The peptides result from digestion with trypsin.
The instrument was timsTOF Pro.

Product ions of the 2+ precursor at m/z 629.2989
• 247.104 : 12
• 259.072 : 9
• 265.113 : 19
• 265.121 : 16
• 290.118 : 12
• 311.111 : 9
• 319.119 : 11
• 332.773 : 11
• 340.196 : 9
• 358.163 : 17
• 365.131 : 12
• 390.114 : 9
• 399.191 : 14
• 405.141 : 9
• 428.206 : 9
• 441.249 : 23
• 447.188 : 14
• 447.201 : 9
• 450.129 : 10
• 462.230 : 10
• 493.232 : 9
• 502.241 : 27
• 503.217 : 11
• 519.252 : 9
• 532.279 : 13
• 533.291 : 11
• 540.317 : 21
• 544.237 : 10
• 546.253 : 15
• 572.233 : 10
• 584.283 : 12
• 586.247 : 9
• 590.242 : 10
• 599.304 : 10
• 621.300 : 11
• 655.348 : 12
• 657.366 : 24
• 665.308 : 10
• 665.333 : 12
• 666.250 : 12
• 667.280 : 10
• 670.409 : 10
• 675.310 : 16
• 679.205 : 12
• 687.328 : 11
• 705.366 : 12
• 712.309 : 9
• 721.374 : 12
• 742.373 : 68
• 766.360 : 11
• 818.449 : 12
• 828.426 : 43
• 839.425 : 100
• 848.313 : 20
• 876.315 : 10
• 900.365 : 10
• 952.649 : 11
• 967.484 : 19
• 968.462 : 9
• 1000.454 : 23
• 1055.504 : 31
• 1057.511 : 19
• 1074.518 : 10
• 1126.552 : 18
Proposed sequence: MASEPSDVFFK [0.90]
PTMs: none; Elemental formula: C57H84N12O18S; Theoretical neutral mass: 1256.5747 Da; Precursor mass error: +6.8 ppm
Peak labels:
ion	m/z
y3	441.25
y4	540.32
y5	655.35
y6	742.37
y7	839.43
y8	968.46
y9	1055.50
y10	1126.55
b3	290.12
y9-H2O++	519.25
internal PSDVF	546.25